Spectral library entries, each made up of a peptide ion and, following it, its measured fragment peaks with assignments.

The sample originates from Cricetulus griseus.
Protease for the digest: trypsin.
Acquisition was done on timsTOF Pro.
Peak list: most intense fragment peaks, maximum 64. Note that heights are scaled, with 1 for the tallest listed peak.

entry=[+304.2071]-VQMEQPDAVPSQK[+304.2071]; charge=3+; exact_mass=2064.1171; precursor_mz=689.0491
mz  intensity  ion
102.057  0.04
110.072  0.03
136.075  0.05
157.095  0.08
181.082  0.05
184.125  0.04
195.077  0.03
199.083  0.03
201.134  0.07
213.088  0.17
227.121  0.03
229.050  0.03
233.094  0.02
241.079  0.03
253.243  0.73
255.251  0.90
257.160  0.15
259.264  0.77
261.270  0.81
263.276  0.83
265.124  0.03
265.285  0.81
284.124  0.08  PDA internal
324.121  0.03
333.167  0.05
337.152  0.03
349.288  0.03
369.174  0.13
371.187  0.02
376.292  0.02
404.285  0.08  b1
405.281  0.02
417.182  0.04
451.320  0.03  y1
455.290  0.02
461.336  0.03
531.325  0.02
532.340  0.27  b2
557.218  0.02
562.349  0.03  y2-NH3
579.377  0.14  y2
602.329  0.03
608.316  0.02
617.346  0.02
635.369  0.05
663.378  0.25  b3
666.408  0.26  y3
676.398  0.02
690.887  0.04
692.365  0.02
717.463  0.02
745.447  0.02  y4-H2O
746.446  0.03
762.454  0.04
763.461  1.00  y4
792.420  0.34  b4
809.459  0.04
892.488  0.06  a5
903.679  0.04
920.481  0.57  b5
955.590  0.02
1132.560  0.06  b7
1203.611  0.04
1224.649  0.02
Match confidence: 0.99

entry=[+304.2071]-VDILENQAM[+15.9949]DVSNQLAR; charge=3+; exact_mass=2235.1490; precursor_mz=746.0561
mz  intensity  ion
116.069  0.06
157.130  0.06
169.107  0.14
175.119  0.28  y1
197.117  0.04
201.122  0.04
203.105  0.09
219.118  0.06
229.106  0.12
239.069  0.24
243.129  0.04
253.242  0.58
255.250  0.66
257.256  0.66
261.270  0.63
263.273  1.00
265.281  0.57
271.110  0.11
275.101  0.10
281.135  0.08
309.172  0.09
311.118  0.07
315.135  0.10
337.111  0.04
345.239  0.08
369.123  0.04
373.192  0.05
376.286  0.04  a1
397.136  0.05
399.200  0.06
423.149  0.05
429.242  0.04
453.232  0.05
465.251  0.04
513.255  0.04
519.309  0.38  b2
533.323  0.11
585.837  0.07
593.312  0.04
601.339  0.07  y5
604.390  0.09  a3
615.278  0.05
631.393  0.05
632.392  0.82  b3
646.409  0.04
659.279  0.05
678.365  0.04
688.373  0.33  y6
719.390  0.11
731.408  0.07
785.420  0.04
787.448  0.18  y7
833.432  0.22
874.517  0.17  b5
902.463  0.29  y8
958.484  0.07
985.509  0.07  y9-CH4SO
987.515  0.08
1040.527  0.05
1049.508  0.06  y9
1056.545  0.12  y10-CH4SO
1060.565  0.10
1116.629  0.09  b7
2082.113  0.05
Match confidence: 0.99

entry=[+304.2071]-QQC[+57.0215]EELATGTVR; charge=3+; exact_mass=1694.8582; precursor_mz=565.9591
mz  intensity  ion
145.096  0.11
155.090  0.21
173.122  0.20
175.120  0.18  y1
187.092  0.04
197.126  0.07
199.061  0.04
201.130  0.08
203.097  0.10
219.147  0.08
223.166  0.07
225.128  0.09
229.113  0.11
231.098  0.29
253.240  0.68
255.246  0.87
257.165  1.00  y2-NH3
259.262  0.90
261.263  0.83
265.284  0.87
271.086  0.06
283.186  0.16
305.216  0.18  intact tag
313.151  0.11
315.177  0.18
317.153  0.19
322.243  0.06
333.167  0.08
335.167  0.08
357.221  0.03  y3-H2O
365.169  0.06
375.253  0.03
405.280  0.18  a1
416.251  0.07
419.132  0.04
432.265  0.12  y4
433.274  0.53  b1
450.300  0.16
489.294  0.04
516.292  0.07
533.304  0.28  y5
535.316  0.03
544.310  0.05  b2-NH3
560.317  0.04
561.332  0.27  b2
586.333  0.08  y6-H2O
604.340  0.47  y6
613.335  0.03
630.357  0.10
693.363  0.09  a3
699.426  0.05  y7-H2O
717.422  0.37  y7
721.362  0.11  b3
822.410  0.08  a4
828.463  0.06  y8-H2O
846.465  0.22  y8
850.402  0.13  b4
939.493  0.05
957.504  0.04  y9-H2O
975.521  0.08  y9
979.447  0.06  b5
996.606  0.05
1204.677  0.03
1345.782  0.05
Match confidence: 0.99